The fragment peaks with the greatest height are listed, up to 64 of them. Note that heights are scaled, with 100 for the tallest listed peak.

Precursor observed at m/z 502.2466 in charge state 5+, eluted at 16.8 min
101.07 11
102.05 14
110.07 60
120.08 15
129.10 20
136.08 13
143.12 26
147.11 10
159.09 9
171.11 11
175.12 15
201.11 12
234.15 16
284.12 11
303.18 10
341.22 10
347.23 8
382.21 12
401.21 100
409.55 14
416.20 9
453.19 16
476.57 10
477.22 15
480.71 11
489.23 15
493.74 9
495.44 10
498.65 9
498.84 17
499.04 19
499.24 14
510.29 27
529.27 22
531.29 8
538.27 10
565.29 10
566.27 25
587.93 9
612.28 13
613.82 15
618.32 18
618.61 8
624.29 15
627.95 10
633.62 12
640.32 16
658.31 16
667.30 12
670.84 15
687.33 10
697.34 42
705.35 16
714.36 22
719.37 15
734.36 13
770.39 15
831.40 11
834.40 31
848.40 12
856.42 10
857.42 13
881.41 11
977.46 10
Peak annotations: 147.11 y1 +K | 234.15 y2 +S | 347.23 y3 +L | 510.29 y4 +Y | 687.33 b6 | 477.22 b8²⁺ +HE | 612.28 b11²⁺ +VGN | 881.41 b15²⁺ | 587.93 b15³⁺ | 633.62 b16³⁺ +H | 129.10 y1-H2O | 565.29 y9-H2O²⁺ | 498.65 p-H2O⁵⁺ | 498.84 p-NH3⁵⁺ | 102.05 imm. E | 110.07 imm. H | 136.08 imm. Y | 159.09 imm. W | 499.04 p-NH3⁵⁺ M+1 | 499.24 p-NH3⁵⁺ M+2
Best hit: RMVNEGHEVGNHTWNHVYLSK [0.90]
Monoisotopic mass: 2506.1924 Da | Error: +1.7 ppm | Order not fixed by the main ion series: R1-G6, H7-E8, V9-N11, H12-N15

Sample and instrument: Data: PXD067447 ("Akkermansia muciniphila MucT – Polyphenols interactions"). The biological source of the sample is Akkermansia muciniphila ATCC BAA-835. Sample conditions: strain: MucT (ATCC BAA-835); material: cells; medium: basal medium; treatment: vehicle control; time: 12 h. Digestion: trypsin. Which instrument and fragmentation? Orbitrap Exploris 480 and HCD.